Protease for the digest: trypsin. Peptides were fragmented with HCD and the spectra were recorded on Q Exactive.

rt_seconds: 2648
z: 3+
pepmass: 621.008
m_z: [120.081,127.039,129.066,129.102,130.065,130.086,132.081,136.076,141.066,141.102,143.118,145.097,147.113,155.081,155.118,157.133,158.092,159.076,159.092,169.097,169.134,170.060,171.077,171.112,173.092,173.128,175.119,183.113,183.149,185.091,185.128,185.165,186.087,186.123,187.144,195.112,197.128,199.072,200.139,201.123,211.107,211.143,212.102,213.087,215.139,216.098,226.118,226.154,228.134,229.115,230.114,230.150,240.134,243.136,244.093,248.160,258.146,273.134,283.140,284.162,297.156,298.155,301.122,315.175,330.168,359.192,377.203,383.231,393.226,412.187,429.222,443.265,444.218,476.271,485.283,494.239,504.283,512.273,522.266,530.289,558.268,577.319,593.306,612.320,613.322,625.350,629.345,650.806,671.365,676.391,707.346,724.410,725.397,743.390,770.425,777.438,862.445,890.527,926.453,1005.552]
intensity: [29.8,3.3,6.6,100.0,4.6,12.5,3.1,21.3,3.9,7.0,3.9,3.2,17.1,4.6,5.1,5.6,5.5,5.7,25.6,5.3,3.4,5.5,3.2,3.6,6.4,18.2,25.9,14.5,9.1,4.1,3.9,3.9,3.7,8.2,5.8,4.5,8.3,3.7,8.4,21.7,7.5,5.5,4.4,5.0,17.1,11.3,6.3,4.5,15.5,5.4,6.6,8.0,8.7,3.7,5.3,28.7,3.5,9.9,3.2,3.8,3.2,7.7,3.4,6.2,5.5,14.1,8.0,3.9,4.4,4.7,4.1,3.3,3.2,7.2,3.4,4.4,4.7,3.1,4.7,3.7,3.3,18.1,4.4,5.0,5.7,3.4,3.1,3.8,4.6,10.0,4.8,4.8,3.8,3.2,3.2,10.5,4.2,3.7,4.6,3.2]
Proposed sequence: INWKEGKDLTVTVETK
Est. probability: 0.99
Modified residues: none | Elemental formula: C83H137N21O27 | Theoretical neutral mass: 1859.9993 Da | Share of listed intensity explained: 39% | Bond coverage: 11 of 15 | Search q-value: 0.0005 | Precursor neutral mass: 1860.002 Da | Residues the ladder does not order: I1-N2, K4-K7
Peaks accounted for:
- y_1-H2O, 129.10
- y_1-NH3, 130.09
- y_1, 147.11
- Imm-W, 159.09
- a_2, 200.14
- b_2-NH3, 211.11
- b_2, 228.13
- y_2-H2O, 230.15
- y_2, 248.16
- internal DLT, 330.17
- y_3-H2O, 359.19
- y_3, 377.20
- internal NWK, 429.22
- y_4, 476.27
- internal NWKE, 558.27
- y_5, 577.32
- y_6, 676.39
- y_13++, 724.41
- y_7, 777.44
- y_8, 890.53
- y_9, 1005.55